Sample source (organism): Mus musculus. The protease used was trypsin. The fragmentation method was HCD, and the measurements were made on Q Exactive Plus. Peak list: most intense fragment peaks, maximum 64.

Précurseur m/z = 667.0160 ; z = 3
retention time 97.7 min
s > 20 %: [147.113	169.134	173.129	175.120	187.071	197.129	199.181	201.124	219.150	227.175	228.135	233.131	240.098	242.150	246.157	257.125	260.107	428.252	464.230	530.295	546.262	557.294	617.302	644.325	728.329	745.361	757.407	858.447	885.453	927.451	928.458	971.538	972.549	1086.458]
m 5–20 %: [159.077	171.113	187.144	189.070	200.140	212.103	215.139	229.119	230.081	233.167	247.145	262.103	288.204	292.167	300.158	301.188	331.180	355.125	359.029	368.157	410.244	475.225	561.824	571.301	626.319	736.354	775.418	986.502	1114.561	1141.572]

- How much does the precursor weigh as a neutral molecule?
  It comes to 1998.026 Da, via (m/z − 1.00728) × 3.

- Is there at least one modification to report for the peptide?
  No, none.

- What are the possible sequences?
  DAKLESLQQQLQAANDAR (99%)

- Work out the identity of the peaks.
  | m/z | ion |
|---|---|
| 159.077 | a2 |
| 173.129 | int SL-CO |
| 175.120 | y1 |
| 187.071 | b2 |
| 200.140 | int AK |
| 201.124 | int SL |
| 242.150 | int LQ |
| 246.157 | y2 |
| 257.125 | int QQ |
| 410.244 | b4-H2O |
| 428.252 | b4 |
| 475.225 | y4 |
| 546.262 | y5 |
| 557.294 | b5 |
| 571.301 | b10++ |
| 617.302 | y6 |
| 626.319 | b6-H2O |
| 644.325 | b6 |
| 728.329 | y7-NH3 |
| 745.361 | y7 |
| 757.407 | b7 |
| 858.447 | y8 |
| 986.502 | y9 |
| 1114.561 | y10 |
| 1141.572 | b10 |

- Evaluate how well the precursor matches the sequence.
  The calculated m/z equals 667.0116; accordingly, the error equals +6.6 ppm.

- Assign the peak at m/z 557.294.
  That's b5 at m/z 557.294, in other words the first 5 residues (DAKLE), charge 1+.